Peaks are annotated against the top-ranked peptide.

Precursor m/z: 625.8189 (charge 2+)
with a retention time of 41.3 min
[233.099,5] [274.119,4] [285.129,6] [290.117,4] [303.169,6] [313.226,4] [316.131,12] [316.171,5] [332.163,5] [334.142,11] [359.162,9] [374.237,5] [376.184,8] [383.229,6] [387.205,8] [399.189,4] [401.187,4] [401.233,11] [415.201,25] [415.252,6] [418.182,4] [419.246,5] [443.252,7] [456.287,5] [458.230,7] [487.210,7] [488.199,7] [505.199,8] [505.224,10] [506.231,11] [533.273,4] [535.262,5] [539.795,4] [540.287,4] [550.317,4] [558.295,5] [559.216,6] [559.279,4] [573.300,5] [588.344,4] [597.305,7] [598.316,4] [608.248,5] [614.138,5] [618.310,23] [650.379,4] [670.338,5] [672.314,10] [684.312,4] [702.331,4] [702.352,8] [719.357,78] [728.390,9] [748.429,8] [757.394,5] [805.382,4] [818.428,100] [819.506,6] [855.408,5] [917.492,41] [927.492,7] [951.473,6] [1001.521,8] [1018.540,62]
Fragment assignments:
233.099 b2
316.131 b3-H2O
332.163 int MTV
334.142 b3
359.162 y3-NH3
376.184 y3
415.201 b4-H2O
443.252 int VTLE
487.210 y4-H2O
488.199 y4-NH3
505.224 y4
618.310 y5
702.331 y6-NH3
719.357 y6
728.390 b7-H2O
818.428 y7
917.492 y8
1001.521 y9-NH3
1018.540 y9
Call: TMTVVTLENDK
Match confidence: 99%
PTMs: none
Molecular formula: C52H91N13O20S
Share of listed intensity explained: 63%
Order not shown by the fragments: T1-M2, N9-K11

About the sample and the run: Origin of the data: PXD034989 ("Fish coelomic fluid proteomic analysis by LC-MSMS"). Proteolysis was carried out with trypsin. The instrument was timsTOF Pro.